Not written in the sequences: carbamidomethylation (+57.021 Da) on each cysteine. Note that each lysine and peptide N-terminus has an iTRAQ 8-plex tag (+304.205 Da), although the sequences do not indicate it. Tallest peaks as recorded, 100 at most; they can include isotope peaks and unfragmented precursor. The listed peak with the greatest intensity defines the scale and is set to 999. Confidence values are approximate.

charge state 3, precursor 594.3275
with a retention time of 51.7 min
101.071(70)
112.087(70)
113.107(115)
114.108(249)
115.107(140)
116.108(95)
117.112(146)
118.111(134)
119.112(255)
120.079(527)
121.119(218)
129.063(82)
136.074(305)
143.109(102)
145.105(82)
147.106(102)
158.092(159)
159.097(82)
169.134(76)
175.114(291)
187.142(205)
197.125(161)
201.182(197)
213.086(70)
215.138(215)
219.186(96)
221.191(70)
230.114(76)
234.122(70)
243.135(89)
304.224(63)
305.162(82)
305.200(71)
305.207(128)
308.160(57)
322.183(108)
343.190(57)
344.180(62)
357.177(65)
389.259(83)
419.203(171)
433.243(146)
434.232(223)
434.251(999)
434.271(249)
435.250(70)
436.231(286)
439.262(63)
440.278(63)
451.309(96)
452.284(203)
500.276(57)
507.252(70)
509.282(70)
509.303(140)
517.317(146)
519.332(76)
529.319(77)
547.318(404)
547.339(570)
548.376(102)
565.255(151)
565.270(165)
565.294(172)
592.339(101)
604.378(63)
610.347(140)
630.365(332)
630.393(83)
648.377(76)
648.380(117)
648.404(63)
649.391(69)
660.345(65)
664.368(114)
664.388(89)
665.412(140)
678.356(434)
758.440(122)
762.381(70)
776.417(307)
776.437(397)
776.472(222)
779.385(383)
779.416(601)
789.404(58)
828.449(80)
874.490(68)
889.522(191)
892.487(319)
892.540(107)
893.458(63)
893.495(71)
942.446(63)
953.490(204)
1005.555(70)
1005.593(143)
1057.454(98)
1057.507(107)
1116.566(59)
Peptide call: EITQLLTLENFR (prob. 99%)
Elemental formula: C73[13C]7H133N20[15N]O24
Calculated mass: 1780.0038 Da
Share of listed intensity explained: 54%
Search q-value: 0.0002
Precursor neutral mass: 1779.961 Da
Residues the ladder does not order: none
Assigned peaks:
101.071  imm(Q)
112.087  imm(R-NH3)
113.107  reporter
114.108  reporter
115.107  reporter
116.108  reporter
117.112  reporter
118.111  reporter
119.112  reporter
121.119  reporter
158.092  y1-NH3
175.114  y1
187.142  IT-CO internal
197.125  IT-H2O internal
215.138  IT internal
230.114  TQ internal
243.135  LE internal
305.162  y2-NH3
305.207  cleaved tag
322.183  y2
343.190  ITQ internal
344.180  TLE internal
357.177  LEN internal
419.203  y3-NH3
434.251  b1
435.250  b1+i
436.231  y3
519.332  a2
529.319  b2-H2O
547.339  b2
565.270  y4
630.365  b3-H2O
648.380  b3
649.391  b3+i
660.345  y5-H2O
678.356  y5
758.440  b4-H2O
762.381  y6-NH3
776.437  b4
779.416  y6
874.490  y7-H2O
889.522  b5
892.487  y7
893.495  y7+i
1005.555  y8
1116.566  y9-NH3

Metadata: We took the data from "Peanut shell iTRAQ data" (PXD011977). The sample comes from Arachis hypogaea. The proteins had been digested by trypsin. Mass spectrometer: TripleTOF 5600.